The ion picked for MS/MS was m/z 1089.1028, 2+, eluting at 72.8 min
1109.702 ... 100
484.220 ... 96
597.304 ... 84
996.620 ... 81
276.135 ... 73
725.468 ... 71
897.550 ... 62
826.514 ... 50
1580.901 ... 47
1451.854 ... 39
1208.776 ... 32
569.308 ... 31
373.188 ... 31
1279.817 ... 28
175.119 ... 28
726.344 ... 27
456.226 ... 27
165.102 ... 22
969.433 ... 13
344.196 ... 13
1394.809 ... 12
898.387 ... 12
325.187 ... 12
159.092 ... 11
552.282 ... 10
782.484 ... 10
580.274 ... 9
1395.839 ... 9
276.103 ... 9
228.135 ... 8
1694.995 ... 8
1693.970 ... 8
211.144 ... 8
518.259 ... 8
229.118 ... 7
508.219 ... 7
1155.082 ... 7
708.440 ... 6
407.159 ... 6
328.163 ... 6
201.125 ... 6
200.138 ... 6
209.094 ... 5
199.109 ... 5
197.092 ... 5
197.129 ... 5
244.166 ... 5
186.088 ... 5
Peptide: [Gln->pyro-Glu]-QPFQVEGDAIIVATPINILR
Probability correct: 90%
Not ruled out: nothing close
Modified residues: cyclisation to pyroglutamate on the N-terminus | Calculated monoisotopic mass: 2176.1892 Da | Intensity explained: 59% | Bond coverage: 8 of 19
Matched peaks:
- 175.119: y1
- 199.109: TP internal
- 200.138: QV-CO internal
- 201.125: VE-CO internal
- 209.094: b2
- 211.144: PI internal
- 228.135: QV internal
- 229.118: VE internal
- 276.135: FQ internal
- 325.187: PIN internal
- 328.163: a3
- 373.188: PFQ internal
- 456.226: a4
- 484.220: b4
- 708.440: y6-NH3
- 725.468: y6
- 826.514: y7
- 897.550: y8
- 996.620: y9
- 1109.702: y10

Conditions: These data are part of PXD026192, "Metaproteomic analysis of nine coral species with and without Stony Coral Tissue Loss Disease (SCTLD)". The sample: organism: Pseudodiploria strigosa; material: coral nubbin (tissue with skeleton). Proteolysis: trypsin. MS used: Orbitrap Fusion Lumos.